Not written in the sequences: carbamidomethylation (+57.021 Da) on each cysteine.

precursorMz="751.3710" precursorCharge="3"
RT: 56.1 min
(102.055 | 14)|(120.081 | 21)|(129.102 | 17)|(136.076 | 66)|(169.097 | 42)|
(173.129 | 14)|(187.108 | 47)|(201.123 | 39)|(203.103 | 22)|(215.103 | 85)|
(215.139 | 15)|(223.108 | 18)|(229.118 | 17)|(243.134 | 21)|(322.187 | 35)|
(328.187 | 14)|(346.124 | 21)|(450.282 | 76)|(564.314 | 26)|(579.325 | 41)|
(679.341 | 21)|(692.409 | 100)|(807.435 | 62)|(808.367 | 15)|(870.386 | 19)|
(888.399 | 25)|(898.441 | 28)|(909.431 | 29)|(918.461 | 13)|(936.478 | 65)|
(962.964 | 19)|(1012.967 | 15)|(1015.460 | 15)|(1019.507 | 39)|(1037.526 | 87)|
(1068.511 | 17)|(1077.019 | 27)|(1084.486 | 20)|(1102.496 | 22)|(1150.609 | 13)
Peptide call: VDLENRCQSLTEDLEFRK (99%)
PTMs: only the fixed ones | Elemental formula: C94H154N28O34S | Theoretical neutral mass: 2251.0903 Da | Error: +0.4 ppm | Matched intensity: 74% | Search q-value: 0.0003 | From protein: Lamin-B1 (Lmnb1, P14733) | Measured neutral mass: 2251.091 Da | Order not shown by the fragments: N5-Q8, F16-K18
Fragment matches: Imm-E = 102.055, Imm-F = 120.081, y1-H2O = 129.102, internal SL-CO = 173.129, a2 = 187.108, internal SL = 201.123, b2 = 215.103, internal LT = 215.139, internal DL = 229.118, internal LE = 243.134, b3 = 328.187, internal TED = 346.124, y3 = 450.282, y4 = 579.325, y5 = 692.409, y6 = 807.435, y14(2+) = 898.441, y7-H2O = 918.461, y7 = 936.478, y15(2+) = 962.964, b8 = 1015.460, y16(2+) = 1019.507, y8 = 1037.526, y17-NH3(2+) = 1068.511, y17(2+) = 1077.019, b9-H2O = 1084.486, b9 = 1102.496, y9 = 1150.609

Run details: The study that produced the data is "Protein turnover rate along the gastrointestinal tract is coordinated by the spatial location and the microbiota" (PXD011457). This sample is of Mus musculus origin. Sample details: fraction: SAX fraction pH 3. The protein sample was treated with trypsin for digestion. The spectra were recorded with HCD fragmentation.